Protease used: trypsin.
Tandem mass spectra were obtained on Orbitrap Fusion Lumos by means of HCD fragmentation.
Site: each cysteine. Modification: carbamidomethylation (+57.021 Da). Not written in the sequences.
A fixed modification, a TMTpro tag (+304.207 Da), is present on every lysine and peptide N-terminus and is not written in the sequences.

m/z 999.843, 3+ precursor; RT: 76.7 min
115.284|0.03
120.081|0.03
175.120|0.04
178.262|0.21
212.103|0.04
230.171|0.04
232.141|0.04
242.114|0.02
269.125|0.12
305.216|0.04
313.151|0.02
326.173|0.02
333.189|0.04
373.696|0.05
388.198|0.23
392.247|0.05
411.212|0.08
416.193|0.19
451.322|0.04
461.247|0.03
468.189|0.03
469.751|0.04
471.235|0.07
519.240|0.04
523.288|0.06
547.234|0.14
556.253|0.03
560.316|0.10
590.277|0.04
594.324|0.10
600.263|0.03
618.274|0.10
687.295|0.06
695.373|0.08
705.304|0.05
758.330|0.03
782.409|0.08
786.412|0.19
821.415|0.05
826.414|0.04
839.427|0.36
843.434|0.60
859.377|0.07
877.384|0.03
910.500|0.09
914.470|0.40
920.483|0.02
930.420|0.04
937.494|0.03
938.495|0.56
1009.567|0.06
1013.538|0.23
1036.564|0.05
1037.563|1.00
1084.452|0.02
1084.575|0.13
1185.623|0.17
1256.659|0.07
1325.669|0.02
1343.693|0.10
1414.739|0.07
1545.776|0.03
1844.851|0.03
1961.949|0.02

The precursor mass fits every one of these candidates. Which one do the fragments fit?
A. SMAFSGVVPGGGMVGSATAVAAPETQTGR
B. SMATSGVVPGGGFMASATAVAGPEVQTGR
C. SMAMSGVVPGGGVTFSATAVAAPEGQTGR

B, namely SMATSGVVPGGGFMASATAVAGPEVQTGR.

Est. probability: 0.99
Peak identities: 120.081: immonium F; 175.120: y1; 212.103: int(PGG); 232.141: y2; 269.125: int(PGGG); 305.216: cleaved tag; 326.173: int(PEV); 333.189: y3; 392.247: b1; 416.193: int(PGGGF); 461.247: y4; 523.288: b2; 547.234: int(PGGGFM); 560.316: y5; 594.324: b3; 695.373: b4; 782.409: b5; 786.412: y7; 821.415: b6-H2O; 826.414: y8-NH3; 839.427: b6; 843.434: y8; 910.500: a7; 914.470: y9; 920.483: b7-H2O; 938.495: b7; 1009.567: a8; 1013.538: y10; 1037.563: b8; 1084.575: y11; 1185.623: y12; 1256.659: y13; 1343.693: y14; 1414.739: y15; 1545.776: y16